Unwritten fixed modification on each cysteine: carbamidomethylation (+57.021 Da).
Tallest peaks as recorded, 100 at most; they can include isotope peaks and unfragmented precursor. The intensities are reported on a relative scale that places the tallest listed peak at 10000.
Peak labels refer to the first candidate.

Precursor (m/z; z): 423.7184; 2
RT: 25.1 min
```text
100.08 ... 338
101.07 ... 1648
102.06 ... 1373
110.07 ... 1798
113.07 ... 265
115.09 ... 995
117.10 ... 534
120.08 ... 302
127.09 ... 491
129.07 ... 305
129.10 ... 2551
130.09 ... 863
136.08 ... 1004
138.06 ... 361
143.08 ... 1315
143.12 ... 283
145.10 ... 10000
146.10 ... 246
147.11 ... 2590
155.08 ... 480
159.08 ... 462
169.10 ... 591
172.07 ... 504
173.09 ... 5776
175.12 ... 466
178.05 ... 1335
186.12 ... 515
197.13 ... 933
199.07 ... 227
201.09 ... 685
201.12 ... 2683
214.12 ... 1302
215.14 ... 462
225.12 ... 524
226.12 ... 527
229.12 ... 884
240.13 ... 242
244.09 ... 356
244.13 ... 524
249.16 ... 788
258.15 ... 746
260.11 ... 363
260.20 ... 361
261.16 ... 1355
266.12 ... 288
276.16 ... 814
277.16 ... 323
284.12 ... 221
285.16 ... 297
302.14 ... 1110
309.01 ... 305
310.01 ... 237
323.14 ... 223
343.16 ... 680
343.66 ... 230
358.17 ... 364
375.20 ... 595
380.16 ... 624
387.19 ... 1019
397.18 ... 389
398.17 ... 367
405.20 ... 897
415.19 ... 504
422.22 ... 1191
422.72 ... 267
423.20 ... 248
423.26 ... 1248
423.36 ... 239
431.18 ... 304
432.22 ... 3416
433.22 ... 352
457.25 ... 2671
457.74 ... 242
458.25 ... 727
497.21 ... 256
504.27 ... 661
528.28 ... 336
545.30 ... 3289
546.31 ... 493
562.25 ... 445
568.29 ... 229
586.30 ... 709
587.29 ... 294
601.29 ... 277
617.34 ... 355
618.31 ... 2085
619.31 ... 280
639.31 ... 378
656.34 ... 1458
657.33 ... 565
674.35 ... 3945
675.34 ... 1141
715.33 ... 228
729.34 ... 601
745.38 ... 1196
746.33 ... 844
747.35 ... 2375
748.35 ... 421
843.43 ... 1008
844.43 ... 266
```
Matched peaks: 102.06 (immonium E), 129.10 (y1-H2O), 130.09 (y1-NH3), 145.10 (a2), 146.10 (a2 iso1), 147.11 (y1), 155.08 (b2-H2O), 172.07 (int GN), 173.09 (b2), 201.09 (int AE), 244.13 (y2-NH3), 261.16 (y2), 284.12 (b3-H2O), 285.16 (int LGN), 302.14 (b3), 358.17 (y3-NH3), 375.20 (y3), 415.19 (y4-NH3), 432.22 (y4), 433.22 (y4 iso1), 528.28 (y5-NH3), 545.30 (y5), 546.31 (y5 iso1), 656.34 (y6-H2O), 657.33 (y6-NH3), 674.35 (y6), 745.38 (y7)
Interpretation: TAELGNNK
Est. probability: 99%
Lower-ranked matches: none found
Molecular formula: C34H59N11O14
Calculated monoisotopic mass: 845.4243 Da
Intensity explained: 48%
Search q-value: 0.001

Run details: Protease used: trypsin. The fragmentation method was HCD, and the measurements were made on Q Exactive.